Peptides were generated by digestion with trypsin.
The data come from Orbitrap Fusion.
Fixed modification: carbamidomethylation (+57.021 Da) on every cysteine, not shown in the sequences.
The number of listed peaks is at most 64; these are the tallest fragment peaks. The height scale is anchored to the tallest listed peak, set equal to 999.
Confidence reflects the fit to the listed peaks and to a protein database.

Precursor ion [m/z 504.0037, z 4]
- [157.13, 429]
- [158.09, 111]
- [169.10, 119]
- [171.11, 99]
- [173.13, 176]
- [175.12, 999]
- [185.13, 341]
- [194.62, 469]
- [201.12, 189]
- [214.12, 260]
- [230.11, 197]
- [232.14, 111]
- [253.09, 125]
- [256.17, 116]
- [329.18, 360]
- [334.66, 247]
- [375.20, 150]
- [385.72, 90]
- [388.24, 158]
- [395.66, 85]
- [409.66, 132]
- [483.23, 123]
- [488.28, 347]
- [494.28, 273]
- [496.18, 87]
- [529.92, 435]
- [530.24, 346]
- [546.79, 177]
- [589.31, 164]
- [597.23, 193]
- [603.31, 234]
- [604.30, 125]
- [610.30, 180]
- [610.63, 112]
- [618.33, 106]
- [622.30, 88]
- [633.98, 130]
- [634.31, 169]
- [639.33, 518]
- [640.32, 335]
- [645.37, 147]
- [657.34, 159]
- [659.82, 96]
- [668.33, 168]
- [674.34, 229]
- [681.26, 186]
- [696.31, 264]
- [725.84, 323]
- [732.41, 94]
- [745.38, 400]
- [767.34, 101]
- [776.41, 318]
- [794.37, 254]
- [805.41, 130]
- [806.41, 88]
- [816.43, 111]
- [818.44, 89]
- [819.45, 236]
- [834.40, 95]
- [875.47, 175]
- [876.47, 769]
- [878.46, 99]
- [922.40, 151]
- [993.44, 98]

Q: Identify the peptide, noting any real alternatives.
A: LAAAVHDQDNAHLPGDGRR
Assignment confidence: very strong

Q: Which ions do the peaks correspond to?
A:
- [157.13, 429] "a2"
- [158.09, 111] "y1-NH3"
- [169.10, 119] "?"
- [171.11, 99] "int(AV)"
- [173.13, 176] "?"
- [175.12, 999] "y1"
- [185.13, 341] "b2"
- [194.62, 469] "y3++"
- [201.12, 189] "?"
- [214.12, 260] "int(AAA)"
- [230.11, 197] "?"
- [232.14, 111] "?"
- [253.09, 125] "int(HD)"
- [256.17, 116] "b3"
- [329.18, 360] "y6++"
- [334.66, 247] "?"
- [375.20, 150] "?"
- [385.72, 90] "y7++"
- [388.24, 158] "y3"
- [395.66, 85] "?"
- [409.66, 132] "?"
- [483.23, 123] "int(PGDGR)"
- [488.28, 347] "?"
- [494.28, 273] "?"
- [496.18, 87] "int(HDQD)"
- [529.92, 435] "y14+++"
- [530.24, 346] "?"
- [546.79, 177] "y10++"
- [589.31, 164] "?"
- [597.23, 193] "?"
- [603.31, 234] "?"
- [604.30, 125] "y11++"
- [610.30, 180] "y17+++"
- [610.63, 112] "?"
- [618.33, 106] "?"
- [622.30, 88] "b12++"
- [633.98, 130] "y18+++"
- [634.31, 169] "y18+++ M+1"
- [639.33, 518] "y6-H2O"
- [640.32, 335] "?"
- [645.37, 147] "?"
- [657.34, 159] "y6"
- [659.82, 96] "y12-NH3++"
- [668.33, 168] "y12++"
- [674.34, 229] "?"
- [681.26, 186] "?"
- [696.31, 264] "?"
- [725.84, 323] "y13++"
- [732.41, 94] "?"
- [745.38, 400] "?"
- [767.34, 101] "?"
- [776.41, 318] "?"
- [794.37, 254] "y14++"
- [805.41, 130] "?"
- [806.41, 88] "?"
- [816.43, 111] "?"
- [818.44, 89] "?"
- [819.45, 236] "?"
- [834.40, 95] "?"
- [875.47, 175] "?"
- [876.47, 769] "?"
- [878.46, 99] "?"
- [922.40, 151] "?"
- [993.44, 98] "?"

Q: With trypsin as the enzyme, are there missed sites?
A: n = 1; after R18.

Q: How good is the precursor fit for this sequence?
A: The m/z should be 504.0057 in theory, so the error is -3.9 ppm.

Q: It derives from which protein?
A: (2R)-3-sulfolactate dehydrogenase (comC, Q5LNL6, Ruegeria pomeroyi), residues 292 to 310.